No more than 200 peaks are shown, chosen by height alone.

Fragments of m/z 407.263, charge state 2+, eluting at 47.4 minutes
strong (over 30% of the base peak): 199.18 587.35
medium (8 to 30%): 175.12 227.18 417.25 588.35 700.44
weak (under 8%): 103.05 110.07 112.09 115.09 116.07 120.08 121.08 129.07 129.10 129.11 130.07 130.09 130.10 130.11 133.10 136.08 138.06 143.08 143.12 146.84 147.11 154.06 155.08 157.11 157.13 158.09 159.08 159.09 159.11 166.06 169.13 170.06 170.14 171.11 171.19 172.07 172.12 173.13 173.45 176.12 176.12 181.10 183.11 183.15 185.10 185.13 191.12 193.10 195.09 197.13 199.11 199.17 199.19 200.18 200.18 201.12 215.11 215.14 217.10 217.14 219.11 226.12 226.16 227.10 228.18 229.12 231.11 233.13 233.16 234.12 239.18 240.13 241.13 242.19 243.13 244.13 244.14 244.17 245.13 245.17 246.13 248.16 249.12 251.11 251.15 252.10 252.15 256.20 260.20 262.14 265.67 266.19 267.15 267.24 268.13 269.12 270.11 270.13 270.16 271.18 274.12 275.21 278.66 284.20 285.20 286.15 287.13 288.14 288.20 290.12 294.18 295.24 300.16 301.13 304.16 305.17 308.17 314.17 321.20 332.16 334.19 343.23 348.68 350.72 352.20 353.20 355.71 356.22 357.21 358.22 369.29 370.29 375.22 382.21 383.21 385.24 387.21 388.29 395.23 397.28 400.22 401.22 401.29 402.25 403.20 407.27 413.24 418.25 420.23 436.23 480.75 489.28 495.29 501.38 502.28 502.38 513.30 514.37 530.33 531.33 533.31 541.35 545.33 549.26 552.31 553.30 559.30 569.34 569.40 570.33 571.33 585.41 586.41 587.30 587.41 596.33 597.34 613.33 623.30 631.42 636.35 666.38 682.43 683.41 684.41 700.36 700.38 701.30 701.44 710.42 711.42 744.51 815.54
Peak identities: 175.12 [y1 +R] | 304.16 [y2 +E] | 417.25 [y3 +I] | 530.33 [y4 +L] | 265.67 [y4^2] | 587.35 [y5 +G] | 294.18 [y5^2] | 700.44 [y6 +L] | 350.72 [y6^2] | 227.18 [b2 +LL] | 284.20 [b3 +G] | 397.28 [b4 +L] | 157.11 [y1-18] | 158.09 [y1-17] | 286.15 [y2-18] | 287.13 [y2-17] | 400.22 [y3-17] | 513.30 [y4-17] | 569.34 [y5-18] | 570.33 [y5-17] | 682.43 [y6-18] | 683.41 [y6-17] | 266.19 [b3-18] | 199.18 [a2] | 256.20 [a3] | 369.29 [a4] | 407.27 [prec^2] | 143.12 [int(LG-28)] | 171.11 [int(LG)] | 215.14 [int(IE-28)] | 243.13 [int(IE)] | 356.22 [int(LIE)] | 413.24 [int(GLIE)] | 112.09 [imm. R-17] | 129.11 [imm. R] | 172.12 [int(LG) isotope] | 176.12 [y1 isotope] | 200.18 [a2 isotope] | 228.18 [b2 isotope] | 244.14 [int(IE) isotope] | 285.20 [b3 isotope] | 288.14 [y2-17 isotope] | 305.17 [y2 isotope] | 370.29 [a4 isotope] | 401.22 [y3-17 isotope] | 418.25 [y3 isotope] | 531.33 [y4 isotope] | 571.33 [y5-17 isotope] | 588.35 [y5 isotope] | 684.41 [y6-17 isotope] | 701.44 [y6 isotope]
First choice: LLGLIER, 99%
Elemental formula: C37H68N10O10; Matched intensity: 82%; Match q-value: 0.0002; Precursor neutral mass: 812.511 Da; Residues whose order the peaks leave open: none

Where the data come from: The study covers Sulfurospirillum multivorans and Sulfurospirillum cavolei NBRC 109482. Recorded for this sample: material: cells; extract: crude extract, short SDS gel cleanup. Protease: trypsin. The instrument was Orbitrap Fusion, and the fragmentation method was HCD.